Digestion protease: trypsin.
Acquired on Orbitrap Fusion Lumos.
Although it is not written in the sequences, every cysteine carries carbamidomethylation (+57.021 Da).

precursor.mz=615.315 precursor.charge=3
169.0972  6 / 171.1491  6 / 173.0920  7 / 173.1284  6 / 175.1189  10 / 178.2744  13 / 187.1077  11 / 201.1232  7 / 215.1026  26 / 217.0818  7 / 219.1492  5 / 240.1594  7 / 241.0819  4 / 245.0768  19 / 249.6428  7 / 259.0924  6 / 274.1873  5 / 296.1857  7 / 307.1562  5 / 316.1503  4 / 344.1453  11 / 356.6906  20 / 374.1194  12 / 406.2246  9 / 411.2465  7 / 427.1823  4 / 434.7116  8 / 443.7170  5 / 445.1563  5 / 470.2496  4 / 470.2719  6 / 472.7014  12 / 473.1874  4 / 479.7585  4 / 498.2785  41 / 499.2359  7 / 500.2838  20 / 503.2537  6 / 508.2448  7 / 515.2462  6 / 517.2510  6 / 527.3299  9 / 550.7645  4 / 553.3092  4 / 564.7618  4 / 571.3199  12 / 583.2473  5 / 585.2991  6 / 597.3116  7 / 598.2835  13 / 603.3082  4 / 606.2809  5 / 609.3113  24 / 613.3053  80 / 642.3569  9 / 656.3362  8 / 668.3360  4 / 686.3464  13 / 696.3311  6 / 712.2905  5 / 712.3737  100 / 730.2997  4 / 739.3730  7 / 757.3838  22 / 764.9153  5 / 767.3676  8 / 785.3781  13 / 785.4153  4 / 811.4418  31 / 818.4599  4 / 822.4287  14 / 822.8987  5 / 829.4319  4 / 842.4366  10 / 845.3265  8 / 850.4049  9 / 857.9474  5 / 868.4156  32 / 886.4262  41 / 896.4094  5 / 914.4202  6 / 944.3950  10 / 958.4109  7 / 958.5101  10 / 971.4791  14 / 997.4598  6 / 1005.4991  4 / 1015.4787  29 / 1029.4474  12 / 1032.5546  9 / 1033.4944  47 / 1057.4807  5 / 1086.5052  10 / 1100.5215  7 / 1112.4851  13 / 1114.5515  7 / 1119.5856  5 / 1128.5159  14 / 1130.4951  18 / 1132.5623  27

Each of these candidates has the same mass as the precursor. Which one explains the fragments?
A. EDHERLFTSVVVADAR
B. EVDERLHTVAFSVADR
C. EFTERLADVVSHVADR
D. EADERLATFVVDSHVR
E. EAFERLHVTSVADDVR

Candidate D, EADERLATFVVDSHVR.

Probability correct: 0.99
Matched peaks: 173.0920 -> a2, 175.1189 -> y1, 187.1077 -> int(VD-CO), 215.1026 -> int(VD), 217.0818 -> int(DE-CO), 245.0768 -> int(DE), 249.6428 -> y4++, 274.1873 -> y2, 307.1562 -> y5++, 356.6906 -> y6++, 406.2246 -> y7++, 411.2465 -> y3, 434.7116 -> b8-H2O++, 443.7170 -> b8++, 445.1563 -> b4, 470.2719 -> int(ERLA), 479.7585 -> y8++, 498.2785 -> y4, 508.2448 -> b9-H2O++, 517.2510 -> b9++, 583.2473 -> b5-H2O, 609.3113 -> p-H2O+++, 613.3053 -> y5, 696.3311 -> b6-H2O, 712.3737 -> y6, 757.3838 -> a7, 764.9153 -> y13++, 767.3676 -> b7-H2O, 785.3781 -> b7, 811.4418 -> y7, 822.4287 -> y14++, 857.9474 -> y15++, 868.4156 -> b8-H2O, 886.4262 -> b8, 958.5101 -> y8, 1005.4991 -> a9, 1015.4787 -> b9-H2O, 1033.4944 -> b9, 1114.5515 -> b10-H2O, 1132.5623 -> b10